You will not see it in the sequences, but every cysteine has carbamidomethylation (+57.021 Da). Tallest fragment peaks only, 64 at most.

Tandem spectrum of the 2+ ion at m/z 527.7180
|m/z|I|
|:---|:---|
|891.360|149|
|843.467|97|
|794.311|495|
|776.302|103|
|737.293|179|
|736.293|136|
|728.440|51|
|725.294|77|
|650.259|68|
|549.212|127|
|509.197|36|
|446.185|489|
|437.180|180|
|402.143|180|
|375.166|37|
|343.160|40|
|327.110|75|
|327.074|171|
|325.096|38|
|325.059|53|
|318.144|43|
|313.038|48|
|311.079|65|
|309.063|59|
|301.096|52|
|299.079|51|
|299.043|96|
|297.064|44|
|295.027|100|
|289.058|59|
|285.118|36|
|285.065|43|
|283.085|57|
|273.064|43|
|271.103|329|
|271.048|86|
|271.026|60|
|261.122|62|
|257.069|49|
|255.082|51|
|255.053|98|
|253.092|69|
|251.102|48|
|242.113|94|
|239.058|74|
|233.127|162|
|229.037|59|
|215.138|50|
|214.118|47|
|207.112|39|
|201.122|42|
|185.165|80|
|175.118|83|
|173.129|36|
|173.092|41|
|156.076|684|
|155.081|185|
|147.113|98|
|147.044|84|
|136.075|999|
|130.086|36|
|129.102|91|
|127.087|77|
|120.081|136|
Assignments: 120.081 (imm. F), 127.087 (internal PG-CO), 136.075 (imm. Y), 155.081 (internal PG), 156.076 (y1), 233.127 (a2), 242.113 (internal PGS), 253.092 (y2-H2O), 261.122 (b2), 271.103 (y2), 318.144 (b3), 343.160 (internal PGST), 402.143 (y3), 437.180 (y8-H2O(2+)), 446.185 (y8(2+)), 549.212 (y4), 650.259 (y5), 737.293 (y6), 776.302 (y7-H2O), 794.311 (y7), 891.360 (y8)
Ranking:
1. YPGSTFMDH, near certain, 99%
Formula: C47H63N11O15S
Theoretical neutral mass: 1053.4226 Da
Cleavages seen: 8 of 8
Observed mass: 1053.421 Da
Peptide ends: one end was not made by the enzyme
Residues the ladder does not order: none

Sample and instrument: The biological material was derived from Homo sapiens. Sample conditions: strain: hTERT ipn02.3 2lambda Schwann cell line; material: cultured Schwann cells; genotype: NF2 knockout; clone: NF2 knockout clone 3; medium: DMEM with 10% fetal bovine serum; extract: multiplexed kinase inhibitor bead (MIB) enrichment. Proteolysis: trypsin. Data were collected with HCD fragmentation on Q Exactive HF.